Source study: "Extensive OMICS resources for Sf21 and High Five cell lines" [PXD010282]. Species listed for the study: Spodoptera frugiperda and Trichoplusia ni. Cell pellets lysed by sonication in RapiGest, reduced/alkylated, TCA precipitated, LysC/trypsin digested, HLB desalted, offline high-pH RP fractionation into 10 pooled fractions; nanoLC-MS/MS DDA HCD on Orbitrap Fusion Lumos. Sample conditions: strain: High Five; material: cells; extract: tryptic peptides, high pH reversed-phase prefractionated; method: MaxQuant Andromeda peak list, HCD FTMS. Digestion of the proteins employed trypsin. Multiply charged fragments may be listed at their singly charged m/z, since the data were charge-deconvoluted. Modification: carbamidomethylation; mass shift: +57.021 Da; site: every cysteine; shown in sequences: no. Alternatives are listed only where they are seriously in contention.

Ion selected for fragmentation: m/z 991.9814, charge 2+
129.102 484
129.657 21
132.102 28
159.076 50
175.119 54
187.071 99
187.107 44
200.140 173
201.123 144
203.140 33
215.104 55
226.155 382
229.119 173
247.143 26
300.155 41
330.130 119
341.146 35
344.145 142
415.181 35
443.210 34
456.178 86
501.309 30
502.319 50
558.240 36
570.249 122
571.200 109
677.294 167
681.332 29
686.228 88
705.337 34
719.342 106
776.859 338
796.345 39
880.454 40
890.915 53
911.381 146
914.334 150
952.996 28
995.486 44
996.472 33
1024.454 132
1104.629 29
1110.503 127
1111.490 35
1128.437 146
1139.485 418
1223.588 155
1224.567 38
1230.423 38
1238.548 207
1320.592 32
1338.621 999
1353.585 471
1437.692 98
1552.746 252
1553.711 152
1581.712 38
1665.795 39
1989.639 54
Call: AKPKPQDDDDLDVDIDAI
Probability correct: 99%
PTMs: none; Calculated monoisotopic mass: 1981.9480 Da; Intensity explained: 39%; Bond coverage: 11 of 17; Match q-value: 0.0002; Protein match: Eukaryotic translation initiation factor 5 (LOC113495776, A0A7E5VQ98); Position in protein: 449-466; Taxon: Trichoplusia ni; Neutral mass: 1981.948 Da
Marked peaks: [(132.10, "y1"), (203.14, "y2"), (200.14, "b2"), (880.45, "b8"), (995.49, "b9"), (1110.50, "b10"), (1223.59, "b11"), (1338.62, "b12"), (1437.69, "b13"), (719.34, "b13 2+"), (776.86, "b14 2+"), (1665.80, "b15"), (890.92, "b16 2+"), (300.16, "y3-H2O"), (1320.59, "b12-H2O"), (330.13, "internal-DVD"), (341.15, "internal-PQD"), (344.15, "internal-DDL"), (415.18, "internal-DIDA"), (571.20, "internal-PQDDD"), (686.23, "internal-PQDDDD")]